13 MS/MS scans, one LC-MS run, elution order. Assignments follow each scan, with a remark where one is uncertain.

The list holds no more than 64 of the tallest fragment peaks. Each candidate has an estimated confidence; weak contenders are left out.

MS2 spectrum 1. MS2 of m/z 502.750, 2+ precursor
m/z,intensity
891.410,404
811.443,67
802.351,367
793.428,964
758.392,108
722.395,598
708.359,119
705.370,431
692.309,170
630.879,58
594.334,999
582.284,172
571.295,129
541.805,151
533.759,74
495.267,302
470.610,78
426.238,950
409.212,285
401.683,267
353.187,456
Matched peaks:
y4	426.238
y6 +VS[+79.9663]	692.309
y8 +AQ	891.410
y4-NH3	409.212
y5-H3PO4	495.267
y6-H3PO4	594.334
y7-H3PO4	722.395
y7-H2O	802.351
y7-H2O^2+	401.683
y8-H3PO4	793.428
Putative peptide: IAQVS[+79.9663]PGPR
Estimated confidence: highly likely
Monoisotopic mass: 1003.4852 Da
Cleavages seen: 3 of 8
Protein match: Inner centromere protein (INCENP, Q9NQS7)
Observed mass: 1003.485 Da

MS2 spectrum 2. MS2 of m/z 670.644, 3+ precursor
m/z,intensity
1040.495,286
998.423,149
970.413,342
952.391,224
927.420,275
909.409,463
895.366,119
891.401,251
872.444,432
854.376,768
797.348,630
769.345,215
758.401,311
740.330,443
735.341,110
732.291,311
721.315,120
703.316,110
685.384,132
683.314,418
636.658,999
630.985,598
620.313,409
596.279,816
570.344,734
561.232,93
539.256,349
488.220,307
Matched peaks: none made
Putative peptide: no confident match
Observed mass: 2008.910 Da

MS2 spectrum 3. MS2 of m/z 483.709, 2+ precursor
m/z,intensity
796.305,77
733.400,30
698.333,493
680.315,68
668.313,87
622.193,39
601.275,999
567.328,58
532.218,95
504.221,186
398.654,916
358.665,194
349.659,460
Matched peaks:
y6	796.305
y6^2+	398.654
b5	532.218
y4-H3PO4	504.221
y5-H3PO4	601.275
y6-H3PO4	698.333
int(PPS[+79.9663]ME)	622.193
Putative peptide: GLPPS[+79.9663]MER
Estimated confidence: highly likely
Monoisotopic mass: 965.4042 Da
Cleavages seen: 2 of 7
Protein match: RNA-binding motif protein, X chromosome (RBMX, P38159)
Observed mass: 965.403 Da

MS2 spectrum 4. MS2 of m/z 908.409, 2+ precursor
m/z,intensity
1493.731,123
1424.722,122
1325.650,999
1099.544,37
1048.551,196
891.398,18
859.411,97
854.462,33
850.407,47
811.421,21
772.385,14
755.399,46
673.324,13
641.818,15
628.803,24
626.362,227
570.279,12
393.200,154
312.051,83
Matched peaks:
y6	626.362
y7 +E	755.399
y8 +V	854.462
y10 +NM	1099.544
y12 +PE	1325.650
y13 +V	1424.722
y14-H3PO4	1493.731
prec-H3PO4^2+	859.411
Putative peptide: SHS[+79.9663]VPENMVEPPLSGR
Estimated confidence: about even
Lower-ranked matches: S[+79.9663]HSVPENMVEPPLSGR (about even)
The doubt is over which residue is modified.
Protein match: Pleckstrin homology domain-containing family G member 3 (PLEKHG3, A1L390)
Observed mass: 1814.803 Da

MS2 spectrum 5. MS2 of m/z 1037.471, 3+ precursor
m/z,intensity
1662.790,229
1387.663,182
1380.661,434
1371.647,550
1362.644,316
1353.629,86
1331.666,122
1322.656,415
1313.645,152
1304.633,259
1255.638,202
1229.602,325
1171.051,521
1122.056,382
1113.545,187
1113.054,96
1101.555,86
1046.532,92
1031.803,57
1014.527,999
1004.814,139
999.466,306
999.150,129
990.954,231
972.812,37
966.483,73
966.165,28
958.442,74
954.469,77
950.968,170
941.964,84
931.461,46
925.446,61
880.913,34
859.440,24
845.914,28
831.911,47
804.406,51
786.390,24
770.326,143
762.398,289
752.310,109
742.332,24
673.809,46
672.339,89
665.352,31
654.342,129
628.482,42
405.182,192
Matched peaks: none made
Putative peptide: unknown
Observed mass: 3109.391 Da

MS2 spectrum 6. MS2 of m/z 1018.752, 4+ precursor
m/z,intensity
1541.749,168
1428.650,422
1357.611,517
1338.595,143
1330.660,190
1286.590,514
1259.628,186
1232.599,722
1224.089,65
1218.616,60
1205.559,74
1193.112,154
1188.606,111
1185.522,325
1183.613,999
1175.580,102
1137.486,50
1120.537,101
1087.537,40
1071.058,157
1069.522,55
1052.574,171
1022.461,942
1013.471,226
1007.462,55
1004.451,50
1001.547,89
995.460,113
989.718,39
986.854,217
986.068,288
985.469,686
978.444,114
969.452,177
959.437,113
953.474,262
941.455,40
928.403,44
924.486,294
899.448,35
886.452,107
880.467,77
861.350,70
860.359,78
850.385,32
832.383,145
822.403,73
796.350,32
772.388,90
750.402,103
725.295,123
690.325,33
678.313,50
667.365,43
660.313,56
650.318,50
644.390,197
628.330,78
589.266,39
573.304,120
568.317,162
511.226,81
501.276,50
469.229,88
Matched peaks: none made
Putative peptide: unknown
Observed mass: 4070.979 Da

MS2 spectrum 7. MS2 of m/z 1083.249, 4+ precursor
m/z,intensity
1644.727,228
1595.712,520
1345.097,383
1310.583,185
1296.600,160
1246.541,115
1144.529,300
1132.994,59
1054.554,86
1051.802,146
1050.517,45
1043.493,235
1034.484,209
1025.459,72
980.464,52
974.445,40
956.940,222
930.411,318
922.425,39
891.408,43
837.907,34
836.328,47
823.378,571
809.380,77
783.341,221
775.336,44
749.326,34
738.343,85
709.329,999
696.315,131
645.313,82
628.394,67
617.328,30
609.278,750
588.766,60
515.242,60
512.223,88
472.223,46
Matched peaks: none made
Putative peptide: no reliable match
Observed mass: 4328.967 Da

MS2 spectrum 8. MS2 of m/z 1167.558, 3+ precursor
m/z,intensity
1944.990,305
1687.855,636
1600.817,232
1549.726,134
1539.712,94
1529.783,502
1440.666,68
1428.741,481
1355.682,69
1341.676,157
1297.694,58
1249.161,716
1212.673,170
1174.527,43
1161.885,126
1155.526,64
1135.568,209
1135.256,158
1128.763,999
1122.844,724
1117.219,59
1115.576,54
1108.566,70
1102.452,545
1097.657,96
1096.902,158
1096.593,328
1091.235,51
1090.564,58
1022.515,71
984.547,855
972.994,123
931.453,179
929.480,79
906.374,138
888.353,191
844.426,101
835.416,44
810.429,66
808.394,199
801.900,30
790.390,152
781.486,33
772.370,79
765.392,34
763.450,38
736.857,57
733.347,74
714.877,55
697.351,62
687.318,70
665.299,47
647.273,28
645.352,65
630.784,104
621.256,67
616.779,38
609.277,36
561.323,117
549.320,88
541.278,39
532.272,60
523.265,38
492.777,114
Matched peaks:
y4	532.272
y5 +I	645.352
y8 +PNK	984.547
y8^2+	492.777
y9^2+ +I	549.320
y10 +D	1212.673
y12 +SE	1428.741
y12^2+	714.877
y13 +T	1529.783
y13^2+	765.392
y14 +A	1600.817
y15 +S	1687.855
y15^2+	844.426
y17^2+ +GI	929.480
y18 +S	1944.990
y18^2+	972.994
y19^2+ +V	1022.515
y21^2+ +SV	1115.576
y24^2+ +PGL	1249.161
b29^2+	1549.726
y15-H2O^2+	835.416
b5-H3PO4	541.278
b8-H3PO4	906.374
b12-H3PO4^2+	630.784
prec-NH3^3+	1161.885
int(PNKIED)	697.351
Putative peptide: EVSS[+79.9663]RPST[+79.9663]PGLSVVSGISATSEDIPNKIEDLR
Estimated confidence: less likely
Lower-ranked matches: EVS[+79.9663]SRPST[+79.9663]PGLSVVSGISATSEDIPNKIEDLR (less likely); EVSSRPS[+79.9663]T[+79.9663]PGLSVVSGISATSEDIPNKIEDLR (less likely); EVSS[+79.9663]RPS[+79.9663]TPGLSVVSGISATSEDIPNKIEDLR (less likely)
The doubt is over which residue is modified.
Protein match: GTPase-activating protein and VPS9 domain-containing protein 1 (GAPVD1, Q14C86)
Observed mass: 3499.652 Da

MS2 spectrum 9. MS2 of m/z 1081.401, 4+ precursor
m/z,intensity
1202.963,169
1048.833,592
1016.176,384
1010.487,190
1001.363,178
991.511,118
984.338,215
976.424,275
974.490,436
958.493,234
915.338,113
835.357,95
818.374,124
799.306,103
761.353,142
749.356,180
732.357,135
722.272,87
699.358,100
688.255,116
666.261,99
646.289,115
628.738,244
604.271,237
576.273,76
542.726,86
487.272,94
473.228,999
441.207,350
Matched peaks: none made
Putative peptide: not identified
Observed mass: 4321.575 Da

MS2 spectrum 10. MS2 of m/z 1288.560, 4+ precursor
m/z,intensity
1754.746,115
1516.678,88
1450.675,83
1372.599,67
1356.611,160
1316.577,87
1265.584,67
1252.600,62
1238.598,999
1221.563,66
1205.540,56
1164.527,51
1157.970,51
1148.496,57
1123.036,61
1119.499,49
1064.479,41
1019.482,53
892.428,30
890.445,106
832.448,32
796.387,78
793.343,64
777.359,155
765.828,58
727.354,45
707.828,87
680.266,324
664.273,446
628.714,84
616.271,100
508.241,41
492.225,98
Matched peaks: none made
Putative peptide: unidentified
Observed mass: 5150.211 Da

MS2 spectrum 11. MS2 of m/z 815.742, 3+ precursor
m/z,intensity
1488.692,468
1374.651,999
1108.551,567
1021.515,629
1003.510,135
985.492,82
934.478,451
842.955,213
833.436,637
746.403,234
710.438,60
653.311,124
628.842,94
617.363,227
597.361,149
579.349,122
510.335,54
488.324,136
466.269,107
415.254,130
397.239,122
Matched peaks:
y4	488.324
y5 +E	617.363
y6 +E	746.403
y7 +S	833.436
y8 +T	934.478
y9 +S	1021.515
y10 +S	1108.551
b4	415.254
y9-H2O	1003.510
y12-H3PO4^2+	653.311
b4-H2O	397.239
b6-H2O	597.361
b7-H2O	710.438
Putative peptide: SILTSLLLNSS[+79.9663]QSSTSEETVLR
Estimated confidence: less likely
Lower-ranked matches: SILTSLLLNS[+79.9663]SQSSTSEETVLR (less likely); SILTS[+79.9663]LLLNSSQSSTSEETVLR (less likely)
The doubt is over which residue is modified.
Observed mass: 2444.204 Da

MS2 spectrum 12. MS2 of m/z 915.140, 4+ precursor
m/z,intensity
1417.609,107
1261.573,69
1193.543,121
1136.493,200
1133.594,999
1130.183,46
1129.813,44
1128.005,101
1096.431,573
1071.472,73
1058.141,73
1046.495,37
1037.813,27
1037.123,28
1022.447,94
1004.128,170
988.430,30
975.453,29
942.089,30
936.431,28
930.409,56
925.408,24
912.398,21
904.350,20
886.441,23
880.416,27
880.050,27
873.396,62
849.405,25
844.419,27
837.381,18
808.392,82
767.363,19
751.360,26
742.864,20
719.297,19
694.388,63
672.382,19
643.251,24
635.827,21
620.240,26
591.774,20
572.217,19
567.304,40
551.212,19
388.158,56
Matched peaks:
y6	694.388
y10	1133.594
y10^2+	567.304
y11^2+ +H	635.827
y14^2+ +DET	808.392
y16^2+ +DE	930.409
y23^3+	912.398
b3 +[+42.0106]-MVD	388.158
b4 +Y	551.212
b11	1417.609
y18-H3PO4^2+	1022.447
y20-H3PO4^2+	1136.493
y22-H3PO4^2+	1261.573
b5-H2O	620.240
b6-H2O	719.297
Putative peptide: [+42.0106]-MVDYSVWDHIEVS[+79.9663]DDEDETHPNIDTASLFR
Estimated confidence: highly likely
Monoisotopic mass: 3656.5291 Da
Cleavages seen: 9 of 29
Protein match: Hsp90 co-chaperone Cdc37 (CDC37, Q16543)
Observed mass: 3656.531 Da

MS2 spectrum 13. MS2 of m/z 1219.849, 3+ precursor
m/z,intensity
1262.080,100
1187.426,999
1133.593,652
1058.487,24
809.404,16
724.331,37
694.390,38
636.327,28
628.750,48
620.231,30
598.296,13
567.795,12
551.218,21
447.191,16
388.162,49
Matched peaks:
y6	694.390
y7 +D	809.404
y10 +PNI	1133.593
b4	551.218
y22-NH3^2+	1262.080
b5-H3PO4	620.231
Putative peptide: [+42.0106]-MVDYS[+79.9663]VWDHIEVSDDEDETHPNIDTASLFR
Estimated confidence: less likely
Lower-ranked matches: [+42.0106]-MVDYSVWDHIEVS[+79.9663]DDEDETHPNIDTASLFR (less likely); [+42.0106]-MVDYSVWDHIEVSDDEDET[+79.9663]HPNIDTASLFR (less likely)
The doubt is over which residue is modified.
Observed mass: 3656.525 Da

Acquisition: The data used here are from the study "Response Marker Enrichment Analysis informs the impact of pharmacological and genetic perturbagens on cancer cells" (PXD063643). The sample was taken from Homo sapiens. Recorded for this sample: strain: P31/FUJ; material: acute myeloid leukaemia cell line cells; health: acute myeloid leukaemia; treatment: cytarabine; dose: 2 µM; time: 24 h; extract: phosphopeptide enrichment (TiO2). Protease: trypsin. Note that the instrument was Q Exactive.